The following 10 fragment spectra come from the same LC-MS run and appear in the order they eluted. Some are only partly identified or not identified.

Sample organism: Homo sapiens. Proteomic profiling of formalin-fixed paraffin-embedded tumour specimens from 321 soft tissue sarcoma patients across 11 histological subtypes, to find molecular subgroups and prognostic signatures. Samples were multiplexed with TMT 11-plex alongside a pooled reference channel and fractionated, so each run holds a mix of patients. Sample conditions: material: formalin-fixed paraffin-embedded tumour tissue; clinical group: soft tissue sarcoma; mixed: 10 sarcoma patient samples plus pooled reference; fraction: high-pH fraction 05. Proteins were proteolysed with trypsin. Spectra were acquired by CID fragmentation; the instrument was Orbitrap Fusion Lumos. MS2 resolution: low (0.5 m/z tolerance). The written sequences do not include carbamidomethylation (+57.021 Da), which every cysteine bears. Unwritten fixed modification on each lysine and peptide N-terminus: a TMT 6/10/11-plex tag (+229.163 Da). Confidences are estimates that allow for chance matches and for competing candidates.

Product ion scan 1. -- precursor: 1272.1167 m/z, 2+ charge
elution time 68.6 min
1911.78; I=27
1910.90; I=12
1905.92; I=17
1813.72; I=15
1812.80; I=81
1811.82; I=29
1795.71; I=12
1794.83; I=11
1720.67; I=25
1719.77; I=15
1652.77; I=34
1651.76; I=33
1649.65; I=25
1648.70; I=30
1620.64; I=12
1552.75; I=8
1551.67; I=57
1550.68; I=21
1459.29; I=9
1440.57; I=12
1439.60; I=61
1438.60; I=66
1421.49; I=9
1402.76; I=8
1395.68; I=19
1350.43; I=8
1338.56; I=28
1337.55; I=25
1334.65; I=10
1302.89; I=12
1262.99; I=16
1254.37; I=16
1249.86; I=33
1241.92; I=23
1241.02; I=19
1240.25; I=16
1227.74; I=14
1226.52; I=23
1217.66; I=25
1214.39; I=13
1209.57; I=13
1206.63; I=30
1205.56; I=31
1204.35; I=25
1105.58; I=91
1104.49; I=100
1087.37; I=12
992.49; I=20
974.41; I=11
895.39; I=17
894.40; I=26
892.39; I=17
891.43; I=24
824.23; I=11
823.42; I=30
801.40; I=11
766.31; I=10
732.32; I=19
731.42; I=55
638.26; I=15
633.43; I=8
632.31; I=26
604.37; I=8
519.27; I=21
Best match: ECLVCTGCQTPLAGQQFTSR selected as M+1, 0.50; alternatively ECLVCTGCQ[+0.9840]TPLAGQQFTSR, 0.40; alternatively ECLVCTGCQTPLAGQ[+0.9840]QFTSR, 0.10
Labelled peaks for the leading candidate:
1911.78; I=27 none
1910.90; I=12 y17
1905.92; I=17 none
1813.72; I=15 none
1812.80; I=81 none
1811.82; I=29 y16
1795.71; I=12 none
1794.83; I=11 none
1720.67; I=25 none
1719.77; I=15 b13
1652.77; I=34 y15 M+1
1651.76; I=33 y15
1649.65; I=25 b12 M+1
1648.70; I=30 b12
1620.64; I=12 none
1552.75; I=8 none
1551.67; I=57 none
1550.68; I=21 y14
1459.29; I=9 none
1440.57; I=12 none
1439.60; I=61 b10 M+1
1438.60; I=66 b10
1421.49; I=9 b10-NH3
1402.76; I=8 none
1395.68; I=19 none
1350.43; I=8 none
1338.56; I=28 none
1337.55; I=25 b9
1334.65; I=10 none
1302.89; I=12 none
1262.99; I=16 none
1254.37; I=16 none
1249.86; I=33 none
1241.92; I=23 none
1241.02; I=19 none
1240.25; I=16 none
1227.74; I=14 none
1226.52; I=23 none
1217.66; I=25 none
1214.39; I=13 none
1209.57; I=13 b8
1206.63; I=30 none
1205.56; I=31 y11
1204.35; I=25 none
1105.58; I=91 none
1104.49; I=100 y10
1087.37; I=12 none
992.49; I=20 b6
974.41; I=11 b6-H2O
895.39; I=17 y8 M+1
894.40; I=26 y8
892.39; I=17 b5 M+1
891.43; I=24 b5
824.23; I=11 y7 M+1
823.42; I=30 y7
801.40; I=11 none
766.31; I=10 y6
732.32; I=19 b4 M+1
731.42; I=55 b4
638.26; I=15 y5
633.43; I=8 b3 M+1
632.31; I=26 b3
604.37; I=8 a3
519.27; I=21 b2

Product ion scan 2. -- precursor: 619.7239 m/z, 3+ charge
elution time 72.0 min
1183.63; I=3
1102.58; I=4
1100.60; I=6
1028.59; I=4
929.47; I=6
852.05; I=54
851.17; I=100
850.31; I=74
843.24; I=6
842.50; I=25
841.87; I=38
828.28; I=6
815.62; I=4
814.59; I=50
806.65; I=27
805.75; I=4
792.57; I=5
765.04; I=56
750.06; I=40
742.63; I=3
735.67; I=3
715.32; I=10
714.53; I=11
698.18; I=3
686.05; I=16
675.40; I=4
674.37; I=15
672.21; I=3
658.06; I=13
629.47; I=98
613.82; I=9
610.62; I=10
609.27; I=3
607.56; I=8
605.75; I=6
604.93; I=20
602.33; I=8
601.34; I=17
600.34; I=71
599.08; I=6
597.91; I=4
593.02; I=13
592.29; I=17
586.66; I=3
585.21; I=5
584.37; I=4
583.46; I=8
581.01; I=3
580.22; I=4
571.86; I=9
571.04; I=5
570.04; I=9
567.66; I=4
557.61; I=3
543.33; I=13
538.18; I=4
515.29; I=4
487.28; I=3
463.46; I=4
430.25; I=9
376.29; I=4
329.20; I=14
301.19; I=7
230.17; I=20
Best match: no confident match

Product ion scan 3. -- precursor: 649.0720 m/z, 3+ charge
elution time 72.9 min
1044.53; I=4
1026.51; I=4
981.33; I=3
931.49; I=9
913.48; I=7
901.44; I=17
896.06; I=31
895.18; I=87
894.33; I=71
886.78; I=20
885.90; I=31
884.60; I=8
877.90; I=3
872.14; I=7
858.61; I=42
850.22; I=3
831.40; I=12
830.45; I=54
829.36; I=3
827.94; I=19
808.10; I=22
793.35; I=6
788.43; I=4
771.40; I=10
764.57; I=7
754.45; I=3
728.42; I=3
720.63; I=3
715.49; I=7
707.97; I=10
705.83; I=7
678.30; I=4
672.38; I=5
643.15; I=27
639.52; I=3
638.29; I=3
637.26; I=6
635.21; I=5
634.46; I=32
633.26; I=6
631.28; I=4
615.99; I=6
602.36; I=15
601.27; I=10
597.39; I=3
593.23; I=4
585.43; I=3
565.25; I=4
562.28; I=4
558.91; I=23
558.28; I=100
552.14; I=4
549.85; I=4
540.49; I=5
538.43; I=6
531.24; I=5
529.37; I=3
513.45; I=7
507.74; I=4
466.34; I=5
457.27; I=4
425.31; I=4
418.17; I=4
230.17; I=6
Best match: TSIAIDTIINQKR[+14.0157], 0.75
Labelled peaks:
1044.53; I=4 b8
1026.51; I=4 none
981.33; I=3 none
931.49; I=9 b7
913.48; I=7 b7-H2O
901.44; I=17 y5
896.06; I=31 none
895.18; I=87 none
894.33; I=71 none
886.78; I=20 none
885.90; I=31 none
884.60; I=8 none
877.90; I=3 none
872.14; I=7 none
858.61; I=42 none
850.22; I=3 none
831.40; I=12 b6 M+1
830.45; I=54 b6
829.36; I=3 none
827.94; I=19 none
808.10; I=22 y12^2
793.35; I=6 none
788.43; I=4 y4
771.40; I=10 y4-NH3
764.57; I=7 y11^2
754.45; I=3 none
728.42; I=3 none
720.63; I=3 none
715.49; I=7 b5
707.97; I=10 y10^2
705.83; I=7 none
678.30; I=4 none
672.38; I=5 y9^2
643.15; I=27 precursor-H2O^3
639.52; I=3 none
638.29; I=3 none
637.26; I=6 none
635.21; I=5 none
634.46; I=32 none
633.26; I=6 none
631.28; I=4 none
615.99; I=6 y8^2
602.36; I=15 b4
601.27; I=10 none
597.39; I=3 none
593.23; I=4 none
585.43; I=3 none
565.25; I=4 none
562.28; I=4 none
558.91; I=23 none
558.28; I=100 y7^2
552.14; I=4 none
549.85; I=4 none
540.49; I=5 none
538.43; I=6 none
531.24; I=5 b3
529.37; I=3 y2-NH3
513.45; I=7 none
507.74; I=4 none
466.34; I=5 none
457.27; I=4 none
425.31; I=4 none
418.17; I=4 b2
230.17; I=6 none

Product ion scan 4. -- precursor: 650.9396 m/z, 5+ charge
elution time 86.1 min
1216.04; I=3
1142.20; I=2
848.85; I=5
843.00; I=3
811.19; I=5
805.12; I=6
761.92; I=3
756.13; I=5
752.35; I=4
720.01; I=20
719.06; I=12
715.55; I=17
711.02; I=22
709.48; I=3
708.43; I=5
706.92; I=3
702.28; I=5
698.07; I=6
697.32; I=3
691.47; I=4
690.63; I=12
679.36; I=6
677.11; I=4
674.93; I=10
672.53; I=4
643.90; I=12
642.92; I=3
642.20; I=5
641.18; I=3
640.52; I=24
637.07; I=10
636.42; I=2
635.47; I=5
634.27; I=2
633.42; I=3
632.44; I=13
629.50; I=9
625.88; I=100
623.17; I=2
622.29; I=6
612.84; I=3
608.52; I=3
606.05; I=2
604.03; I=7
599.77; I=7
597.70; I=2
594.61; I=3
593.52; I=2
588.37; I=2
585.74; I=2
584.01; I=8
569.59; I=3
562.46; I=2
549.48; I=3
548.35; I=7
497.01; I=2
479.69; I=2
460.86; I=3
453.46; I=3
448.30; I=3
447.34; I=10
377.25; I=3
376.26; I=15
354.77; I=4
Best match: HTGPGILSMANAGPNTN[+0.9840]GSQFFICTAK, 0.70; alternatively HTGPGILSMANAGPN[+0.9840]TNGSQFFICTAK, 0.10; alternatively HTGPGILSMAN[+0.9840]AGPNTNGSQFFICTAK, 0.10; alternatively HTGPGILSMANAGPNTNGSQ[+0.9840]FFICTAK, 0.05
Labelled peaks for the leading candidate:
1216.04; I=3 none
1142.20; I=2 b21^2
848.85; I=5 none
843.00; I=3 none
811.19; I=5 none
805.12; I=6 none
761.92; I=3 none
756.13; I=5 none
752.35; I=4 none
720.01; I=20 none
719.06; I=12 b13^2
715.55; I=17 none
711.02; I=22 none
709.48; I=3 y4 M+1
708.43; I=5 y4
706.92; I=3 none
702.28; I=5 none
698.07; I=6 none
697.32; I=3 none
691.47; I=4 none
690.63; I=12 b12^2
679.36; I=6 b5
677.11; I=4 none
674.93; I=10 none
672.53; I=4 none
643.90; I=12 none
642.92; I=3 none
642.20; I=5 none
641.18; I=3 none
640.52; I=24 none
637.07; I=10 none
636.42; I=2 none
635.47; I=5 none
634.27; I=2 none
633.42; I=3 none
632.44; I=13 none
629.50; I=9 none
625.88; I=100 none
623.17; I=2 none
622.29; I=6 none
612.84; I=3 none
608.52; I=3 none
606.05; I=2 none
604.03; I=7 none
599.77; I=7 none
597.70; I=2 none
594.61; I=3 none
593.52; I=2 none
588.37; I=2 none
585.74; I=2 none
584.01; I=8 none
569.59; I=3 none
562.46; I=2 none
549.48; I=3 y3 M+1
548.35; I=7 y3
497.01; I=2 none
479.69; I=2 none
460.86; I=3 none
453.46; I=3 none
448.30; I=3 y2 M+1
447.34; I=10 y2
377.25; I=3 y1 M+1
376.26; I=15 y1
354.77; I=4 none

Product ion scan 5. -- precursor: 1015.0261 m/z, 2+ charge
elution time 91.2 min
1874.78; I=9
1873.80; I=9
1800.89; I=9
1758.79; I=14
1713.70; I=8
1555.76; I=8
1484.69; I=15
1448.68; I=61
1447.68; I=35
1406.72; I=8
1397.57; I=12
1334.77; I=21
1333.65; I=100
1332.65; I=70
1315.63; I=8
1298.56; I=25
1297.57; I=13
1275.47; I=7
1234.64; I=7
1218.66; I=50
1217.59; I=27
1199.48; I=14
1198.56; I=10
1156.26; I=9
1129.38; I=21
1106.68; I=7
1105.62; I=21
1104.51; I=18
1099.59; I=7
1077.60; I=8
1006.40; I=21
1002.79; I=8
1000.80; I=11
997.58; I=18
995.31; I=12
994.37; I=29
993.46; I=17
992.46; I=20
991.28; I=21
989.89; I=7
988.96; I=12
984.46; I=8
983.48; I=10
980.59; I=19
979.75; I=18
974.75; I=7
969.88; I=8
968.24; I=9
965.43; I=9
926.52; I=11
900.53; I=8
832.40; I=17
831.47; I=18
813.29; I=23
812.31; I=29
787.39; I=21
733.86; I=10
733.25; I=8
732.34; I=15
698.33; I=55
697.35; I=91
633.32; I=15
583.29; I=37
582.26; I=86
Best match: SGTASVVCLLN[+0.9840]N[+0.9840]FYPR, 0.99
Labelled peaks:
1874.78; I=9 none
1873.80; I=9 none
1800.89; I=9 none
1758.79; I=14 none
1713.70; I=8 none
1555.76; I=8 none
1484.69; I=15 none
1448.68; I=61 none
1447.68; I=35 b12
1406.72; I=8 none
1397.57; I=12 none
1334.77; I=21 none
1333.65; I=100 none
1332.65; I=70 b11
1315.63; I=8 b11-NH3
1298.56; I=25 none
1297.57; I=13 y10
1275.47; I=7 none
1234.64; I=7 none
1218.66; I=50 none
1217.59; I=27 b10
1199.48; I=14 none
1198.56; I=10 y9
1156.26; I=9 none
1129.38; I=21 none
1106.68; I=7 none
1105.62; I=21 none
1104.51; I=18 b9
1099.59; I=7 none
1077.60; I=8 none
1006.40; I=21 none
1002.79; I=8 none
1000.80; I=11 none
997.58; I=18 none
995.31; I=12 none
994.37; I=29 none
993.46; I=17 none
992.46; I=20 none
991.28; I=21 none
989.89; I=7 none
988.96; I=12 none
984.46; I=8 none
983.48; I=10 none
980.59; I=19 none
979.75; I=18 none
974.75; I=7 none
969.88; I=8 none
968.24; I=9 none
965.43; I=9 none
926.52; I=11 none
900.53; I=8 none
832.40; I=17 none
831.47; I=18 b7
813.29; I=23 none
812.31; I=29 y6
787.39; I=21 none
733.86; I=10 none
733.25; I=8 b6 M+1
732.34; I=15 b6
698.33; I=55 none
697.35; I=91 y5
633.32; I=15 b5
583.29; I=37 y4 M+1
582.26; I=86 y4

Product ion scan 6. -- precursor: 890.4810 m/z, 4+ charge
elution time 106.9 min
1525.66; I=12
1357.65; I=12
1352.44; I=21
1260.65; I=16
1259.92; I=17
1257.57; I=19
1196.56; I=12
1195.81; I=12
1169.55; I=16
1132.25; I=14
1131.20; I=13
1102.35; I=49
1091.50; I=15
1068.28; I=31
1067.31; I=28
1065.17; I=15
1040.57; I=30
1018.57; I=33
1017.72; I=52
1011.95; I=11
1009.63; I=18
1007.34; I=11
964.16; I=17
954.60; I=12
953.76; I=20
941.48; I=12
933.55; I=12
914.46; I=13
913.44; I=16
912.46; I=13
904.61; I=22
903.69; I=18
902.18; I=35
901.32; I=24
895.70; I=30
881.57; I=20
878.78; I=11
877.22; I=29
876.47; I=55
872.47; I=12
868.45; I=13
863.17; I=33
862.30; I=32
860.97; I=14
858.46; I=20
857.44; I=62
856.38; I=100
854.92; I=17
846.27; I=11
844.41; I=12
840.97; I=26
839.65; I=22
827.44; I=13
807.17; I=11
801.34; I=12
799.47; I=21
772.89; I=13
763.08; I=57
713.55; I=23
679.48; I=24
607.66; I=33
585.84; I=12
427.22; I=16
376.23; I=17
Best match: ELQAQLQEQQVQVEMDMSKPDLTAALR selected as M+1, 0.75; alternatively ELQAQLQEQ[+0.9840]QVQVEMDMSKPDLTAALR, 0.05
Labelled peaks for the leading candidate:
1525.66; I=12 none
1357.65; I=12 none
1352.44; I=21 none
1260.65; I=16 none
1259.92; I=17 y20^2
1257.57; I=19 none
1196.56; I=12 none
1195.81; I=12 none
1169.55; I=16 b8
1132.25; I=14 none
1131.20; I=13 y18^2
1102.35; I=49 none
1091.50; I=15 none
1068.28; I=31 none
1067.31; I=28 y17^2 or y26^3
1065.17; I=15 none
1040.57; I=30 b7
1018.57; I=33 none
1017.72; I=52 y16^2
1011.95; I=11 none
1009.63; I=18 none
1007.34; I=11 none
964.16; I=17 none
954.60; I=12 none
953.76; I=20 y15^2
941.48; I=12 b14^2
933.55; I=12 none
914.46; I=13 none
913.44; I=16 none
912.46; I=13 b6
904.61; I=22 none
903.69; I=18 none
902.18; I=35 none
901.32; I=24 none
895.70; I=30 none
881.57; I=20 none
878.78; I=11 none
877.22; I=29 none
876.47; I=55 b13^2
872.47; I=12 none
868.45; I=13 none
863.17; I=33 none
862.30; I=32 none
860.97; I=14 none
858.46; I=20 none
857.44; I=62 y8 M+1
856.38; I=100 y8
854.92; I=17 none
846.27; I=11 none
844.41; I=12 none
840.97; I=26 none
839.65; I=22 y13^2
827.44; I=13 none
807.17; I=11 none
801.34; I=12 none
799.47; I=21 b5
772.89; I=13 none
763.08; I=57 b11^2
713.55; I=23 none
679.48; I=24 none
607.66; I=33 y9^2
585.84; I=12 none
427.22; I=16 none
376.23; I=17 none

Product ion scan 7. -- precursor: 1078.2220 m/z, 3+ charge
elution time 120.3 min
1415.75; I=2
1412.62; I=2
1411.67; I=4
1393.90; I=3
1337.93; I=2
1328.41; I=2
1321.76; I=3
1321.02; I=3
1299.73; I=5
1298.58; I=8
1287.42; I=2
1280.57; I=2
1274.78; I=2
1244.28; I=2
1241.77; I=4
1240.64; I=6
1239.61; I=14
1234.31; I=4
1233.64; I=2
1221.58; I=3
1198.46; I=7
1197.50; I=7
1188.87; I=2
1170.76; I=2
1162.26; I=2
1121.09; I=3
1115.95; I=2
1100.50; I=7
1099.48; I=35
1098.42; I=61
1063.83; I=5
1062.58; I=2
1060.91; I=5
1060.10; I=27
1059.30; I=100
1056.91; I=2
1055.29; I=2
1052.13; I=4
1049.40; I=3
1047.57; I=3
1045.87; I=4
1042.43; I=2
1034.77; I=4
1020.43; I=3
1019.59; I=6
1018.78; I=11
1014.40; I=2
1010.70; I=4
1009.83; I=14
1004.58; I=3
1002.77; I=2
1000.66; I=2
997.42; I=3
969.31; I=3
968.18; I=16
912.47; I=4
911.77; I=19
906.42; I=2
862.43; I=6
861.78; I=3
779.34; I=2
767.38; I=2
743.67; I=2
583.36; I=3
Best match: EIAEAYLGYPVTN[+0.9840]AVITVPAYFN[+0.9840]DSQR, 0.55; alternatively EIAEAYLGYPVTN[+0.9840]AVITVPAYFNDSQ[+0.9840]R, 0.25
Labelled peaks for the leading candidate:
1415.75; I=2 none
1412.62; I=2 y12 M+1
1411.67; I=4 y12
1393.90; I=3 none
1337.93; I=2 none
1328.41; I=2 none
1321.76; I=3 none
1321.02; I=3 none
1299.73; I=5 y11 M+1
1298.58; I=8 y11
1287.42; I=2 none
1280.57; I=2 y11-H2O
1274.78; I=2 none
1244.28; I=2 none
1241.77; I=4 none
1240.64; I=6 b9 M+1
1239.61; I=14 b9
1234.31; I=4 none
1233.64; I=2 b21^2
1221.58; I=3 b9-H2O
1198.46; I=7 y10 M+1
1197.50; I=7 y10
1188.87; I=2 none
1170.76; I=2 none
1162.26; I=2 none
1121.09; I=3 none
1115.95; I=2 none
1100.50; I=7 none
1099.48; I=35 y9 M+1
1098.42; I=61 y9
1063.83; I=5 none
1062.58; I=2 none
1060.91; I=5 none
1060.10; I=27 none
1059.30; I=100 b18-H2O^2
1056.91; I=2 none
1055.29; I=2 none
1052.13; I=4 none
1049.40; I=3 none
1047.57; I=3 none
1045.87; I=4 none
1042.43; I=2 none
1034.77; I=4 none
1020.43; I=3 none
1019.59; I=6 none
1018.78; I=11 b17^2
1014.40; I=2 none
1010.70; I=4 none
1009.83; I=14 b17-H2O^2
1004.58; I=3 none
1002.77; I=2 none
1000.66; I=2 none
997.42; I=3 none
969.31; I=3 none
968.18; I=16 b16^2
912.47; I=4 none
911.77; I=19 b15^2
906.42; I=2 b6
862.43; I=6 none
861.78; I=3 none
779.34; I=2 none
767.38; I=2 y6
743.67; I=2 none
583.36; I=3 none

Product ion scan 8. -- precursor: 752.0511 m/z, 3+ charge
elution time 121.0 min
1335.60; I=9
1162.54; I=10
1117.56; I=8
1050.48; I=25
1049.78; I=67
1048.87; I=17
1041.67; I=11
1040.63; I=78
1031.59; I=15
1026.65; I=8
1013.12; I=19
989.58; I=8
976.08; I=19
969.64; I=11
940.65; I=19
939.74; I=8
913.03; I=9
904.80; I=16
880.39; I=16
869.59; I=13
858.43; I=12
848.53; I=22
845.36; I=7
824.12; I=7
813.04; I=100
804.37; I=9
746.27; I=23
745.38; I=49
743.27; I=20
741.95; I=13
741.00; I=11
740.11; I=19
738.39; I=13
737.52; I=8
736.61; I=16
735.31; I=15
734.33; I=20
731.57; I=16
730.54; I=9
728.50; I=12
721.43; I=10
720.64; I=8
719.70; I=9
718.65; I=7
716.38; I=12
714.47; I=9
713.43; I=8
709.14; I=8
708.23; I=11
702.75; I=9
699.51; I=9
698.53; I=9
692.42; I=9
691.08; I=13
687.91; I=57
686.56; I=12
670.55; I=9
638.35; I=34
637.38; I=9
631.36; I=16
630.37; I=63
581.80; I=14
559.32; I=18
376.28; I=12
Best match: SLEADLMQLQEDLAAAER, carrying a sodium ion in place of a proton (+21.982 Da) at an undetermined site, 0.40
Labelled peaks:
1335.60; I=9 none
1162.54; I=10 none
1117.56; I=8 b8
1050.48; I=25 none
1049.78; I=67 none
1048.87; I=17 none
1041.67; I=11 none
1040.63; I=78 b17^2
1031.59; I=15 b17-H2O^2
1026.65; I=8 none
1013.12; I=19 none
989.58; I=8 b7
976.08; I=19 b16^2
969.64; I=11 y17^2
940.65; I=19 b15^2
939.74; I=8 none
913.03; I=9 y16^2
904.80; I=16 none
880.39; I=16 none
869.59; I=13 b13^2
858.43; I=12 b6
848.53; I=22 y15^2
845.36; I=7 none
824.12; I=7 none
813.04; I=100 y14^2 or b12^2
804.37; I=9 none
746.27; I=23 none
745.38; I=49 b5
743.27; I=20 none
741.95; I=13 none
741.00; I=11 none
740.11; I=19 none
738.39; I=13 none
737.52; I=8 none
736.61; I=16 none
735.31; I=15 none
734.33; I=20 none
731.57; I=16 none
730.54; I=9 none
728.50; I=12 none
721.43; I=10 none
720.64; I=8 none
719.70; I=9 none
718.65; I=7 none
716.38; I=12 none
714.47; I=9 none
713.43; I=8 none
709.14; I=8 none
708.23; I=11 none
702.75; I=9 none
699.51; I=9 none
698.53; I=9 none
692.42; I=9 none
691.08; I=13 none
687.91; I=57 none
686.56; I=12 none
670.55; I=9 none
638.35; I=34 none
637.38; I=9 none
631.36; I=16 none
630.37; I=63 y6 or b4
581.80; I=14 none
559.32; I=18 b3
376.28; I=12 none

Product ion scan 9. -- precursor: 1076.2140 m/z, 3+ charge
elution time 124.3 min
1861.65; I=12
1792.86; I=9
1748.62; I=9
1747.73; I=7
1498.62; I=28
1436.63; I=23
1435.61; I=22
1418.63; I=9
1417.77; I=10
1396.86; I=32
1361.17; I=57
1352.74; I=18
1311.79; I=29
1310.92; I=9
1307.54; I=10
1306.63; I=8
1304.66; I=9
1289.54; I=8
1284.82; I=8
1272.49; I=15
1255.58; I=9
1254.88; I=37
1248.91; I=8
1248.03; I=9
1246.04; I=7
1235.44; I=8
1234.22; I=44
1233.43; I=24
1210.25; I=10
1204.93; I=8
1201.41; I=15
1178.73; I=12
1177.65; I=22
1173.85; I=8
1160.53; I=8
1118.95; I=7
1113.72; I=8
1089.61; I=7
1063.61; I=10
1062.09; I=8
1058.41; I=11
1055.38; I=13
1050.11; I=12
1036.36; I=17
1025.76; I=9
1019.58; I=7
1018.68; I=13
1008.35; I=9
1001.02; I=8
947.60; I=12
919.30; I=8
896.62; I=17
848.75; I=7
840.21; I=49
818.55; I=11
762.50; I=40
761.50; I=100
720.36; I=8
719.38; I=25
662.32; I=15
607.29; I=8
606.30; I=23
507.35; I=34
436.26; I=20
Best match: ITAFVPNDGCLNFIEEN[+0.9840]DEVLVAGFGR, 0.90
Labelled peaks:
1861.65; I=12 none
1792.86; I=9 y16-NH3
1748.62; I=9 none
1747.73; I=7 none
1498.62; I=28 b25^2
1436.63; I=23 y13 M+1
1435.61; I=22 y13
1418.63; I=9 b11 M+1
1417.77; I=10 b11
1396.86; I=32 none
1361.17; I=57 b22^2
1352.74; I=18 none
1311.79; I=29 none
1310.92; I=9 none
1307.54; I=10 none
1306.63; I=8 y12
1304.66; I=9 b10
1289.54; I=8 y12-NH3
1284.82; I=8 none
1272.49; I=15 none
1255.58; I=9 none
1254.88; I=37 b20^2
1248.91; I=8 none
1248.03; I=9 none
1246.04; I=7 none
1235.44; I=8 none
1234.22; I=44 none
1233.43; I=24 y22^2
1210.25; I=10 none
1204.93; I=8 b19^2
1201.41; I=15 none
1178.73; I=12 y11 M+1
1177.65; I=22 y11
1173.85; I=8 none
1160.53; I=8 y11-NH3
1118.95; I=7 y20-H2O^2
1113.72; I=8 none
1089.61; I=7 none
1063.61; I=10 none
1062.09; I=8 none
1058.41; I=11 none
1055.38; I=13 none
1050.11; I=12 none
1036.36; I=17 none
1025.76; I=9 b16^2
1019.58; I=7 none
1018.68; I=13 none
1008.35; I=9 none
1001.02; I=8 none
947.60; I=12 y9
919.30; I=8 none
896.62; I=17 b14^2 or y16-H2O^2
848.75; I=7 y15^2
840.21; I=49 b13^2
818.55; I=11 y8
762.50; I=40 b5 M+1
761.50; I=100 b5
720.36; I=8 y7 M+1
719.38; I=25 y7
662.32; I=15 b4
607.29; I=8 y6 M+1
606.30; I=23 y6
507.35; I=34 y5
436.26; I=20 y4

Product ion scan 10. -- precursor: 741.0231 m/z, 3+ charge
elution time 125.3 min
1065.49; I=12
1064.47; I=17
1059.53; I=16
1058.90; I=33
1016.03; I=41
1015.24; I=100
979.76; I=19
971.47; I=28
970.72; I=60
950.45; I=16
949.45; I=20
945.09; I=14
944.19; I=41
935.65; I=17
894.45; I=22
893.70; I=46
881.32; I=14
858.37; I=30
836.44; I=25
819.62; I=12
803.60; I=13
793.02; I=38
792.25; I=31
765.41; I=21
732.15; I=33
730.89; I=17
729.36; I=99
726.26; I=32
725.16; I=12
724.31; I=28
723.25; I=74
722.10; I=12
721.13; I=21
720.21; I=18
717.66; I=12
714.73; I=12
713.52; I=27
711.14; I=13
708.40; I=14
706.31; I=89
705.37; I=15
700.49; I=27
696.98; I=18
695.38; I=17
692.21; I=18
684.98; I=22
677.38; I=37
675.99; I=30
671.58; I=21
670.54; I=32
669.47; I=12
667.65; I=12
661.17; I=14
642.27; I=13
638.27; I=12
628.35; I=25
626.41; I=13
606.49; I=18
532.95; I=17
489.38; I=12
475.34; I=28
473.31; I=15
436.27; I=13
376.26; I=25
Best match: LCYVALDFENEMATAASS, 0.90
Labelled peaks:
1065.49; I=12 b7 M+1
1064.47; I=17 b7
1059.53; I=16 none
1058.90; I=33 b17^2
1016.03; I=41 none
1015.24; I=100 b16^2
979.76; I=19 b15^2
971.47; I=28 none
970.72; I=60 b15-H2O^2
950.45; I=16 none
949.45; I=20 b6
945.09; I=14 none
944.19; I=41 b14^2
935.65; I=17 none
894.45; I=22 none
893.70; I=46 b13^2
881.32; I=14 y9
858.37; I=30 b12^2
836.44; I=25 b5
819.62; I=12 none
803.60; I=13 none
793.02; I=38 none
792.25; I=31 b11^2
765.41; I=21 b4
732.15; I=33 none
730.89; I=17 none
729.36; I=99 none
726.26; I=32 none
725.16; I=12 none
724.31; I=28 none
723.25; I=74 none
722.10; I=12 none
721.13; I=21 none
720.21; I=18 none
717.66; I=12 none
714.73; I=12 none
713.52; I=27 none
711.14; I=13 none
708.40; I=14 none
706.31; I=89 none
705.37; I=15 none
700.49; I=27 none
696.98; I=18 none
695.38; I=17 none
692.21; I=18 none
684.98; I=22 none
677.38; I=37 none
675.99; I=30 none
671.58; I=21 none
670.54; I=32 none
669.47; I=12 none
667.65; I=12 none
661.17; I=14 none
642.27; I=13 none
638.27; I=12 y7
628.35; I=25 none
626.41; I=13 none
606.49; I=18 none
532.95; I=17 none
489.38; I=12 none
475.34; I=28 a2 or b6^2
473.31; I=15 none
436.27; I=13 y5
376.26; I=25 none